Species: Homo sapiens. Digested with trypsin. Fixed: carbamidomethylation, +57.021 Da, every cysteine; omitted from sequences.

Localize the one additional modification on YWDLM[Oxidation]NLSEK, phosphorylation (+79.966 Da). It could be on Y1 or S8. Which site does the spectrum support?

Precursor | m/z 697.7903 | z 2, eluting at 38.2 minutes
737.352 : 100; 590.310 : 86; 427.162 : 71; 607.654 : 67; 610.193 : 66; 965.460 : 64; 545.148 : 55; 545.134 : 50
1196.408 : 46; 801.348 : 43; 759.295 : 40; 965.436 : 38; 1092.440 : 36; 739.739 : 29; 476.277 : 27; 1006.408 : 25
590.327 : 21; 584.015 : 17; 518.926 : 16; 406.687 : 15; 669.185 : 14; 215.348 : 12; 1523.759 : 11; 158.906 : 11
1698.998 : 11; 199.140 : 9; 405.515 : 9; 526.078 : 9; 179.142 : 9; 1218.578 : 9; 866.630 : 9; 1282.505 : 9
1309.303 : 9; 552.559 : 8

The assignment to Y1 agrees with y5 at 590.310, y6 at 737.352 and y8 at 965.460, while the assignment to S8 does not. Assigned site Y1: Y[Phospho]WDLM[Oxidation]NLSEK.

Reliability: high, 99%
Peak assignments: 476.277 [y4], 590.310 [y5], 737.352 [y6], 965.460 [y8], 545.148 [b3]